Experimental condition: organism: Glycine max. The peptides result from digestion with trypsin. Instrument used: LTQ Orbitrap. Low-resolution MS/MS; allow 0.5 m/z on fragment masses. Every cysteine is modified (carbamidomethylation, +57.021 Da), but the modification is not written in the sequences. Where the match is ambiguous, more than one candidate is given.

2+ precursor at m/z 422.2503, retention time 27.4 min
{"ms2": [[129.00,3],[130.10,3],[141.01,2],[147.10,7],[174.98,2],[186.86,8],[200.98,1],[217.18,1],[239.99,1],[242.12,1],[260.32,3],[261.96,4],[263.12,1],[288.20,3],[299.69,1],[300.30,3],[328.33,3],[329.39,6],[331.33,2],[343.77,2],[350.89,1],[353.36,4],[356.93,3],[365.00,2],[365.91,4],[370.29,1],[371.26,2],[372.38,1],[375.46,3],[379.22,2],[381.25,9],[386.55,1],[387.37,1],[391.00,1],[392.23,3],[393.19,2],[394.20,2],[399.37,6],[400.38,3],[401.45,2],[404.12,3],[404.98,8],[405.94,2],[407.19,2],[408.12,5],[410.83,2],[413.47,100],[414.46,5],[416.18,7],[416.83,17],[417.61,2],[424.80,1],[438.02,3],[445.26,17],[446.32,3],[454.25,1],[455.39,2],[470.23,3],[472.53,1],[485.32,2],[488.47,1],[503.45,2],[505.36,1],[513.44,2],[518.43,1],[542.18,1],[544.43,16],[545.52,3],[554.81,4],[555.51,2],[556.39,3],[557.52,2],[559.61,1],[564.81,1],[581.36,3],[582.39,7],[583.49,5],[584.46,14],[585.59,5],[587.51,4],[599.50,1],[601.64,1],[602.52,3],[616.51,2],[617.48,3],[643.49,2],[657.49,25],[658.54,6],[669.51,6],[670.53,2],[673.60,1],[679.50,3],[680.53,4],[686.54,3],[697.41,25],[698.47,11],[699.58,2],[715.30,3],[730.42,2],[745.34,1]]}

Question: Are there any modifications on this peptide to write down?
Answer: No, there is none to report.

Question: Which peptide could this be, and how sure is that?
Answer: ADLVNALK (almost certain, 99%)

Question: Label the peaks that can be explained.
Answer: 147.10: y1 | 260.32: y2 | 445.26: y4 | 544.43: y5 | 657.49: y6 | 300.30: b3 | 399.37: b4 | 513.44: b5 | 584.46: b6 | 697.41: b7 | 130.10: y1-NH3 | 381.25: b4-H2O | 679.50: b7-H2O | 413.47: precursor-H2O^2+ | 446.32: y4 isotope | 545.52: y5 isotope | 585.59: b6 isotope | 658.54: y6 isotope | 698.47: b7 isotope

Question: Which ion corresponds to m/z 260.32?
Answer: You are looking at y2 at m/z 260.32, which corresponds to the last 2 residues (LK), charge 1+.

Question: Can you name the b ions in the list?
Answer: b3, b4, b5, b6 and b7.

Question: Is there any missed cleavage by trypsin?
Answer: None.